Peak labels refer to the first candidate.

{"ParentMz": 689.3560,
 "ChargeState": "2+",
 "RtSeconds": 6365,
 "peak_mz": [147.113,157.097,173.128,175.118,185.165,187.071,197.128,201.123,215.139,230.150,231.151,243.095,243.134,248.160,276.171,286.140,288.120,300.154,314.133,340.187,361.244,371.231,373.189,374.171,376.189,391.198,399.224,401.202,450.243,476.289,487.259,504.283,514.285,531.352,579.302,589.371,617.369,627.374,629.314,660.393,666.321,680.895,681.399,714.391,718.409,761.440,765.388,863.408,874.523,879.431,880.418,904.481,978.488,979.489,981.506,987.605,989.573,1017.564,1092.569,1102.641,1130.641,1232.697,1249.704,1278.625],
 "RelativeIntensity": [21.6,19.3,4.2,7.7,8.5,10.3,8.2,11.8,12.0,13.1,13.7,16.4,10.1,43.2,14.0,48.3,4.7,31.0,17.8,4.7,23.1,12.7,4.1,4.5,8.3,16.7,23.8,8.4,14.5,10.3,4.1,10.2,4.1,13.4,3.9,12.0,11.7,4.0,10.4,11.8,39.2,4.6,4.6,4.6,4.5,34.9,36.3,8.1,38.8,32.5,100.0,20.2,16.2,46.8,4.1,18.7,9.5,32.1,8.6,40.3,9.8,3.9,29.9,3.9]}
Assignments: 175.118 = y1, 450.243 = y4, 666.321 = y6, 765.388 = y7, 880.418 = y8, 979.489 = y9, 1092.569 = y10, 1278.625 = y12, 157.097 = b2, 286.140 = b3, 399.224 = b4, 371.231 = a4, 300.154 = GEL internal, 401.202 = VN[+0.9840]VS internal
Peptide: VGELVN[+0.9840]VSEGFAR
Reliability: very strong
PTMs: deamidation on N6 | Elemental formula: C60H96N16O21 | Precursor mass error: +2.8 ppm | Explained intensity: 37% | Species: Bdellovibrio bacteriovorus | Precursor neutral mass: 1376.697 Da

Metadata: Sample details: organism: Bdellovibrio bacteriovorus; material: cells; extract: whole cell extract; method: Q Exactive, HCD, 120 min gradient. The protein sample was treated with trypsin for digestion. Method used for fragmentation: HCD.